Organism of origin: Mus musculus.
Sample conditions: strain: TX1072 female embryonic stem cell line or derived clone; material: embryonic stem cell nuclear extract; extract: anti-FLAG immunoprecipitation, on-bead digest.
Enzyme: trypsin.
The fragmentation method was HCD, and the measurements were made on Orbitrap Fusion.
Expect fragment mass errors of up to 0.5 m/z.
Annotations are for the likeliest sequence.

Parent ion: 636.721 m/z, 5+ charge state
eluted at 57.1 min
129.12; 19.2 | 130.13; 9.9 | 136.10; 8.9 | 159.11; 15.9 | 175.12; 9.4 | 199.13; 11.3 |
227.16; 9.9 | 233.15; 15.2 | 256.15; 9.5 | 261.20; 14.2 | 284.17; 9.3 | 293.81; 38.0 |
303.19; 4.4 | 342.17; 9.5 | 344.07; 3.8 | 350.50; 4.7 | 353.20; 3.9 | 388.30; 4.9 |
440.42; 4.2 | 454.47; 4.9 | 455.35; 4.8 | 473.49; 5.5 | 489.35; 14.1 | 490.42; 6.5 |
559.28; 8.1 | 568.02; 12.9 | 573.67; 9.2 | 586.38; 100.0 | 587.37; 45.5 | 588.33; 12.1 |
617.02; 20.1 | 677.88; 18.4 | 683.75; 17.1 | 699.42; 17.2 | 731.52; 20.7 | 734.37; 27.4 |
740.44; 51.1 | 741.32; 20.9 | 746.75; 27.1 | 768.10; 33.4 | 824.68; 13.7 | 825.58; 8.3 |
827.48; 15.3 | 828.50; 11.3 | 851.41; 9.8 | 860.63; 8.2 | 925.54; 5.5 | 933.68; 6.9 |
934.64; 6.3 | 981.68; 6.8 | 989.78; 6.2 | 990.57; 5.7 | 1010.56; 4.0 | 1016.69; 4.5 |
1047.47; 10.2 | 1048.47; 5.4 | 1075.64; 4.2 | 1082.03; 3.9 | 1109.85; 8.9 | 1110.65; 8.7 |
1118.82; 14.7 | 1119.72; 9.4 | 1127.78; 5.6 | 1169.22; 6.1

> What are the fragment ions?
159.11 = imm. W; 175.12 = y1; 293.81 = y4^2; 303.19 = y2; 342.17 = a3; 350.50 = y5^2; 353.20 = b3-NH3; 489.35 = y3; 586.38 = y4; 587.37 = y4 iso1; 699.42 = y5; 731.52 = y12^2; 827.48 = y6; 933.68 = b16^2; 1118.82 = b20-H2O^2; 1127.78 = b20^2

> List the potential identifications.
1) QLQEAHRDFGPSSQHFLSTSVQLPWQR: 0.99

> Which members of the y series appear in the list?
y1, y2, y3, y4, y5, y6 and y12.

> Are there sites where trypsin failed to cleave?
Missed sites: 1, after R7.

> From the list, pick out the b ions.
b16 and b20.